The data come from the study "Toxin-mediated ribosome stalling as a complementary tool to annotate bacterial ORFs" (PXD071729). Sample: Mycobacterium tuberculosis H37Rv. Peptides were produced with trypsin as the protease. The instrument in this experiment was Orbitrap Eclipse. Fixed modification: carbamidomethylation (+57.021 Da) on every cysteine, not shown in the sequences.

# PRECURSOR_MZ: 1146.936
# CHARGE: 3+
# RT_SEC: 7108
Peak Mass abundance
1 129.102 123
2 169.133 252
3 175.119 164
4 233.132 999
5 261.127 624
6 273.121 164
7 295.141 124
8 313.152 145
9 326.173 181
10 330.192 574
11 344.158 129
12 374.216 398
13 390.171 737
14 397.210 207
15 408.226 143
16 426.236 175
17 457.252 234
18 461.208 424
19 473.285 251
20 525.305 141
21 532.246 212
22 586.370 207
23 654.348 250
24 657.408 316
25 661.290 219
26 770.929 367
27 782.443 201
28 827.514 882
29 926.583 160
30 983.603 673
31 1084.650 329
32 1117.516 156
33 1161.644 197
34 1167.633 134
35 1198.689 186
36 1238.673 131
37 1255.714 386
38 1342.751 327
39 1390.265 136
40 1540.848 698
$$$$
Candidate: M(ox)IEAAEASGQLKPGGTIVEPTSGNTGVGLALVAQR, 99%
Chemical formula: C146H248N42O51S | Theoretical neutral mass: 3437.7824 Da | Share of listed intensity explained: 81% | Backbone bonds with an ion: 19 of 34 | From protein: Probable cystathionine beta-synthase Rv1077 (cbs, P9WP51) | Observed mass: 3437.786 Da | Stretches of unproven order: M1-I2, A7-L11, K12-E19, P20-T21, G28-L29, A33-Q34
Peak identities:
- 175.119: y1
- 374.216: y3
- 473.285: y4
- 586.370: y5
- 657.408: y6
- 827.514: y8
- 926.583: y9
- 983.603: y10
- 1084.650: y11
- 1198.689: y12
- 1255.714: y13
- 1342.751: y14
- 1540.848: y16
- 770.929: y16^2+
- 1161.644: y24^2+
- 261.127: b2
- 390.171: b3
- 461.208: b4
- 532.246: b5
- 661.290: b6
- 1117.516: b11
- 326.173: b3-CH4SO
- 397.210: b4-CH4SO
- 233.132: a2
- 273.121: SGQ internal
- 313.152: PGGT internal
- 344.158: ASGQ internal
- 426.236: PGGTI internal
- 525.305: PGGTIV internal